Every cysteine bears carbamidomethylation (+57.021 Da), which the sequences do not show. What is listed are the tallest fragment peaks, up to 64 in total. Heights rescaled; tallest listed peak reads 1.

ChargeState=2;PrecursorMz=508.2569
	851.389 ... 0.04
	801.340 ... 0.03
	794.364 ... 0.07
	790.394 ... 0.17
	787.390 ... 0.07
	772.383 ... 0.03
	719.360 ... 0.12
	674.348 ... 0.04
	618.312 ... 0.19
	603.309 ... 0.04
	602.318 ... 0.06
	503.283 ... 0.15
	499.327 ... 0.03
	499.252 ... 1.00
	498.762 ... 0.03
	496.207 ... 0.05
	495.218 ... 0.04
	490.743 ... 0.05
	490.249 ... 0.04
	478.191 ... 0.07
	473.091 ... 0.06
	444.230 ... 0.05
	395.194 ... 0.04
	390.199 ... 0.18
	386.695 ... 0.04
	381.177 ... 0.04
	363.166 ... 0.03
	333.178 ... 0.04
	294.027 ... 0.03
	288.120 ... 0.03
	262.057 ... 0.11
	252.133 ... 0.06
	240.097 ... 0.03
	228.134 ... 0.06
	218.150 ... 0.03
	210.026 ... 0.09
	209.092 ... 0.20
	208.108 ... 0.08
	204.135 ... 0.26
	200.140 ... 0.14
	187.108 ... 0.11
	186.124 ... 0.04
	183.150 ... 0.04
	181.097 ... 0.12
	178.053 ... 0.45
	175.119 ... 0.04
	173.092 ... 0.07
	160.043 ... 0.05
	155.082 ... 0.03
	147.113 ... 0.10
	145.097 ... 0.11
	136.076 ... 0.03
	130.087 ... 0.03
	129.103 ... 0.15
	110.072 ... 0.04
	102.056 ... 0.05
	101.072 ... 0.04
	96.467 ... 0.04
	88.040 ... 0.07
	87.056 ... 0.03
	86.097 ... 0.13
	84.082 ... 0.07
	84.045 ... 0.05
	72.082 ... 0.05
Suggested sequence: QPATDLGEGK - 99%
Molecular formula: C42H70N12O17
Calculated mass: 1014.4982 Da
Matched intensity: 65%
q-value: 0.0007
Labelled peaks:
147.113,y1
204.135,y2
333.178,y3
390.199,y4
503.283,y5
618.312,y6
719.360,y7
790.394,y8
444.230,y9++
129.103,y1-H2O
130.087,y1-NH3
186.124,y2-H2O
187.108,y2-NH3
772.383,y8-H2O
386.695,y8-H2O++
208.108,b2-H2O
209.092,b2-NH3
381.177,b4-NH3
495.218,b5-H2O
496.207,b5-NH3
794.364,b8-H2O
851.389,b9-H2O
101.072,a1
499.252,precursor-H2O++
145.097,int. AT-CO
155.082,int. AT-H2O
173.092,int. AT
288.120,int. ATD
84.045,Imm-E-H2O
84.082,Imm-K-NH3
86.097,Imm-L/I
88.040,Imm-D
102.056,Imm-E

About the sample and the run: Species listed for the study: Caenorhabditis briggsae and Pristionchus pacificus. Recorded for this sample: material: whole animals (gravid adults); genotype: wild type; treatment: IgG control (rabbit IgG); time: adult; extract: immunoprecipitation. The digestion used trypsin. Spectra were recorded on Q Exactive Plus using HCD fragmentation.